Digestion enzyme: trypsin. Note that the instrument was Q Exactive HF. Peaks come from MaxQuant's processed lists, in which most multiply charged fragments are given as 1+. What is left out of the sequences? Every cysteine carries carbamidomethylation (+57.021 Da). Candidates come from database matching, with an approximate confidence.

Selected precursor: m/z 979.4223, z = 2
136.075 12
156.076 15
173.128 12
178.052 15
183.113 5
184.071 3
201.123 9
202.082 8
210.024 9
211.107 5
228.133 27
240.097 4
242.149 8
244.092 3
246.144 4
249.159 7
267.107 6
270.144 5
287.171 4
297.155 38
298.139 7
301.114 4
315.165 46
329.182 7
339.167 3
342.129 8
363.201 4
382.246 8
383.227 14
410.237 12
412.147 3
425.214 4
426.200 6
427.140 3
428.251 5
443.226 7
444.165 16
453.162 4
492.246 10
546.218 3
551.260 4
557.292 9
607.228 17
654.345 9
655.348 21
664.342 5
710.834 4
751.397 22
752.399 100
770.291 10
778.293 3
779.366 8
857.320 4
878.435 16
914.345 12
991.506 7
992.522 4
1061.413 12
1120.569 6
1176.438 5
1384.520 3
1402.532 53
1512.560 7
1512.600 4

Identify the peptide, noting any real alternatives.
INSLQPEDFGSYYCQH (prob. 99%)

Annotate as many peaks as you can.
136.075 immonium Y
156.076 y1
173.128 SL-CO internal
183.113 SL-H2O internal
184.071 NS-H2O internal
201.123 SL internal
202.082 NS internal
211.107 b2-NH3
228.133 b2
242.149 LQ internal
267.107 y2-NH3
287.171 a3
297.155 b3-H2O
298.139 b3-NH3
315.165 b3
329.182 SLQ internal
342.129 PED internal
410.237 b4-H2O
427.140 y3-NH3
428.251 b4
443.226 NSLQ internal
444.165 y3
546.218 PEDFG internal
607.228 y4
770.291 y5
857.320 y6
914.345 y7
1061.413 y8
1176.438 y9
1384.520 y11-H2O
1402.532 y11

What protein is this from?
Immunoglobulin kappa chain variable 12-41 (Igkv12-41, P01635), residues 95 to 110; it is shared, with other genes numbering 6.

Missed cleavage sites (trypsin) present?
There are none.

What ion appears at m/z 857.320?
The m/z 857.320 peak is y6, meaning the last 6 residues (SYYCQH), charge 1+.